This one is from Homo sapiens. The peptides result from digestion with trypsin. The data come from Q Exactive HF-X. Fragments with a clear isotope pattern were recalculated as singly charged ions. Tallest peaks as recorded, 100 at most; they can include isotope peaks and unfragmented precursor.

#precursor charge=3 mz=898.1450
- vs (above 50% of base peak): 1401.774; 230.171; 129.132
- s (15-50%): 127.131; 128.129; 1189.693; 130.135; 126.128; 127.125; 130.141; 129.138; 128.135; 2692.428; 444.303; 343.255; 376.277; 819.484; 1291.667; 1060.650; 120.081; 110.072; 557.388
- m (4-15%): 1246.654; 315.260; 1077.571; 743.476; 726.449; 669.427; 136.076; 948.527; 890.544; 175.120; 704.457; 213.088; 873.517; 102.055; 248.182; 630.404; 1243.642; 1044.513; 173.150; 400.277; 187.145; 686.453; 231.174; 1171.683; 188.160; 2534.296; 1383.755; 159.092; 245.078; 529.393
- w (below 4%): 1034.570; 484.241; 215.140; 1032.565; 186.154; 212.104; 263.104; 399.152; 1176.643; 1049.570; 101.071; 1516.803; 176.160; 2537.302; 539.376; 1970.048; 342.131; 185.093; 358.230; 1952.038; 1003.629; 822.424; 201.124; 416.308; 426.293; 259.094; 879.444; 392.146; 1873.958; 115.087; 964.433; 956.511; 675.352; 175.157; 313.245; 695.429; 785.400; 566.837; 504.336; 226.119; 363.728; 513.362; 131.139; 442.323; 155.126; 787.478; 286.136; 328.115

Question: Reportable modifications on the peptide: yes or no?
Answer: Yes, specifically a TMT 6/10/11-plex tag on the N-terminus and a TMT 6/10/11-plex tag on K20.

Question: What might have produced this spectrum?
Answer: (+229.16)-LTIFDEEVDPDEGLFGPGRK(+229.16) (0.99)

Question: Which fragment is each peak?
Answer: 376.28: y1 | 686.45: y4 | 743.48: y5 | 890.54: y6 | 1003.63: y7 | 1060.65: y8 | 1189.69: y9 | 1401.77: y11 | 1516.80: y12 | 1873.96: y15 | 343.26: b1 | 444.30: b2 | 557.39: b3 | 704.46: b4 | 819.48: b5 | 948.53: b6 | 1077.57: b7 | 1176.64: b8 | 1291.67: b9 | 669.43: y4-NH3 | 726.45: y5-NH3 | 363.73: y5-NH3 2+ | 873.52: y6-NH3 | 1171.68: y9-H2O | 1383.76: y11-H2O | 426.29: b2-H2O | 539.38: b3-H2O | 315.26: a1 | 416.31: a2 | 529.39: a3 | 1049.57: a7 | 2692.43: precursor | 185.09: DP-CO internal | 187.15: TI-CO internal | 212.10: GPG internal | 213.09: DP internal | 215.14: TI internal | 245.08: DE internal | 259.09: EE internal | 263.10: FD internal | 328.12: DPD internal | 342.13: PDE internal | 392.15: FDE internal | 399.15: PDEG internal | 102.06: imm(E) | 120.08: imm(F) | 230.17: intact tag | 126.13: reporter ion | 127.13: reporter ion | 127.13: reporter ion | 128.13: reporter ion | 128.14: reporter ion | 129.13: reporter ion | 129.14: reporter ion | 130.14: reporter ion | 130.14: reporter ion | 131.14: reporter ion | 231.17: intact tag isotope

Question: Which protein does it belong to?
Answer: HCLS1-binding protein 3 (HS1BP3, Q53T59), residues 228 to 247.

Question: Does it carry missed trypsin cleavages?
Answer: Total missed: 1 (after R19).

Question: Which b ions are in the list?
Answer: b1, b2, b3, b4, b5, b6, b7, b8 and b9.